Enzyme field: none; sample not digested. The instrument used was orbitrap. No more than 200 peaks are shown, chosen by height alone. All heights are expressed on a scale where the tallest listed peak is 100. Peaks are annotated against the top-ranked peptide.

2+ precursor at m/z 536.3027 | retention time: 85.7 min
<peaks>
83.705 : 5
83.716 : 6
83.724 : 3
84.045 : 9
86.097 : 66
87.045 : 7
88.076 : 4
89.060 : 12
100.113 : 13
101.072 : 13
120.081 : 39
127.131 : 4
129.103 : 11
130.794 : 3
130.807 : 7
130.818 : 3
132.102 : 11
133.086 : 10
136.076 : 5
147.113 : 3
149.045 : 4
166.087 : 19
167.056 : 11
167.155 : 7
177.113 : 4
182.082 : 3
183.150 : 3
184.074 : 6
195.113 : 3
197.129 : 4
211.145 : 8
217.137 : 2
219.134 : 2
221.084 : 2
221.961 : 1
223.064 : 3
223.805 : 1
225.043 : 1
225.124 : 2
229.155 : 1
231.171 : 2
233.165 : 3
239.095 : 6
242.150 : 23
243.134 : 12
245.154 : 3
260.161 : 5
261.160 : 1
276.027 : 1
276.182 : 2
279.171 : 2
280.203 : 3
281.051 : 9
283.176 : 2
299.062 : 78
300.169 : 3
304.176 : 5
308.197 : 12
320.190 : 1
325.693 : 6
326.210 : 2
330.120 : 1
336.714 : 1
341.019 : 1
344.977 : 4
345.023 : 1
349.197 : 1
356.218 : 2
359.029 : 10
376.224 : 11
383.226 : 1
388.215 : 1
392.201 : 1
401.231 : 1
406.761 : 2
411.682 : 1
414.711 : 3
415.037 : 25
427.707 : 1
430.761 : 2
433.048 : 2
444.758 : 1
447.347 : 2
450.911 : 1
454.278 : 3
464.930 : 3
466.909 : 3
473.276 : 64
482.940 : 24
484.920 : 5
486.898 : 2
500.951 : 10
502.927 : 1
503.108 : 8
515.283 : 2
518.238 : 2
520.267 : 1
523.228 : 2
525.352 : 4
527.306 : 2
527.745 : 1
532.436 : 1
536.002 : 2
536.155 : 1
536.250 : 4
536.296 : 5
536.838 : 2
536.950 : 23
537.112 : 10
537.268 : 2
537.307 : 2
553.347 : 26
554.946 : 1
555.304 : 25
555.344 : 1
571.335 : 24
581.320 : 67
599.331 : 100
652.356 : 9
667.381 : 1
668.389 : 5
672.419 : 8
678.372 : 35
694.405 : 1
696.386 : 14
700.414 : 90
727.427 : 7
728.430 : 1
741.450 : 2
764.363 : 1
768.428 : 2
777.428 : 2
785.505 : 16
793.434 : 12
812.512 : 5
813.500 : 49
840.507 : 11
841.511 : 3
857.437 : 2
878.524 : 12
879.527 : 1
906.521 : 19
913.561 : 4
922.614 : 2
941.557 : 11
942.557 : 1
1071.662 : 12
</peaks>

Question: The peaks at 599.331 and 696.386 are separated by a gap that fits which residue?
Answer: A difference of 97.055 is observed; it matches proline (P), residue mass 97.053.

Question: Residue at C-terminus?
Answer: That is phenylalanine (F).

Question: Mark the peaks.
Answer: 166.087 = y1, 279.171 = y2, 376.224 = y3, 473.276 = y4, 768.428 = y7, 304.176 = b2, 401.231 = b3, 599.331 = b5, 300.169 = b5++, 696.386 = b6, 793.434 = b7, 906.521 = b8, 261.160 = y2-H2O, 581.320 = b5-H2O, 678.372 = b6-H2O, 388.215 = b7-H2O++, 444.758 = b8-H2O++, 276.182 = a2, 571.335 = a5, 668.389 = a6, 878.524 = a8, 308.197 = int. PPL, 86.097 = imm. L/I, 120.081 = imm. F, 879.527 = a8 M+1

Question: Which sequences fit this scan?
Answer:
1) RFPPTPPLF	very high, 99%

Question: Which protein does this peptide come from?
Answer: BCL11 transcription factor A (BCL11A, Q9H165), residues 258 to 266.

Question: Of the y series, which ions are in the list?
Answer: y1, y2, y3, y4 and y7.

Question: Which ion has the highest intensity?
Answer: mz=599.331; ion=b5; description=the first 5 residues (RFPPT), charge 1+

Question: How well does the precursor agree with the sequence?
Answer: The calculated m/z comes out at 536.3029, for an error of -0.4 ppm.